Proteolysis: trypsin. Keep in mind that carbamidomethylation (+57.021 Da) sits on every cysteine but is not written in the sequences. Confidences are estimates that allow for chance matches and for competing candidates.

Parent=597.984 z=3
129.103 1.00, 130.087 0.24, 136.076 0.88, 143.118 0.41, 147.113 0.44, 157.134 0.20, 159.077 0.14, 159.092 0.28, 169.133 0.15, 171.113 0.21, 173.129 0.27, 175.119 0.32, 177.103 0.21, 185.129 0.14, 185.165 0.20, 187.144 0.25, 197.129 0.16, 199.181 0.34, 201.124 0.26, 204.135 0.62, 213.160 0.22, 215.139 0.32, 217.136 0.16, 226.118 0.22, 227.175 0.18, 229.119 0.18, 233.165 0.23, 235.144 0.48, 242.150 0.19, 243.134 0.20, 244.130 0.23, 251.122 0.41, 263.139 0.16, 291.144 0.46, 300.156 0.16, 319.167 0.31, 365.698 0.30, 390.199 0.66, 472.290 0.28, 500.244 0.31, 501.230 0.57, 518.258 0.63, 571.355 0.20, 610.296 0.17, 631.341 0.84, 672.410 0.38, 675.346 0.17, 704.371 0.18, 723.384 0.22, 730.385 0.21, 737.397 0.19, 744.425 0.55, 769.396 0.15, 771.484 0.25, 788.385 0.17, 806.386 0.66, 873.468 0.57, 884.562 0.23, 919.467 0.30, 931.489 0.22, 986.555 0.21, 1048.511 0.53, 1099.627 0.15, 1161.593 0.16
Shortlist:
1) GGGFIDKMIELLQADGK (99%)
Modified residues: none
Calculated mass: 1790.9237 Da
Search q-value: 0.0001
What each peak is:
129.103 1.00 <y1-H2O>, 130.087 0.24 <y1-NH3>, 136.076 0.88 <unknown>, 143.118 0.41 <unknown>, 147.113 0.44 <y1>, 157.134 0.20 <unknown>, 159.077 0.14 <unknown>, 159.092 0.28 <unknown>, 169.133 0.15 <unknown>, 171.113 0.21 <unknown>, 173.129 0.27 <unknown>, 175.119 0.32 <unknown>, 177.103 0.21 <unknown>, 185.129 0.14 <unknown>, 185.165 0.20 <unknown>, 187.144 0.25 <unknown>, 197.129 0.16 <unknown>, 199.181 0.34 <LL-CO internal>, 201.124 0.26 <ID-CO internal>, 204.135 0.62 <y2>, 213.160 0.22 <unknown>, 215.139 0.32 <IE-CO internal>, 217.136 0.16 <unknown>, 226.118 0.22 <unknown>, 227.175 0.18 <LL internal>, 229.119 0.18 <ID internal>, 233.165 0.23 <unknown>, 235.144 0.48 <unknown>, 242.150 0.19 <LQ internal>, 243.134 0.20 <IE internal>, 244.130 0.23 <DK internal>, 251.122 0.41 <y5-NH3++>, 263.139 0.16 <unknown>, 291.144 0.46 <unknown>, 300.156 0.16 <unknown>, 319.167 0.31 <unknown>, 365.698 0.30 <unknown>, 390.199 0.66 <y4>, 472.290 0.28 <unknown>, 500.244 0.31 <y5-H2O>, 501.230 0.57 <y5-NH3>, 518.258 0.63 <y5>, 571.355 0.20 <unknown>, 610.296 0.17 <unknown>, 631.341 0.84 <y6>, 672.410 0.38 <unknown>, 675.346 0.17 <b7>, 704.371 0.18 <unknown>, 723.384 0.22 <unknown>, 730.385 0.21 <unknown>, 737.397 0.19 <b14++>, 744.425 0.55 <y7>, 769.396 0.15 <unknown>, 771.484 0.25 <unknown>, 788.385 0.17 <unknown>, 806.386 0.66 <b8>, 873.468 0.57 <y8>, 884.562 0.23 <unknown>, 919.467 0.30 <b9>, 931.489 0.22 <unknown>, 986.555 0.21 <y9>, 1048.511 0.53 <b10>, 1099.627 0.15 <unknown>, 1161.593 0.16 <b11>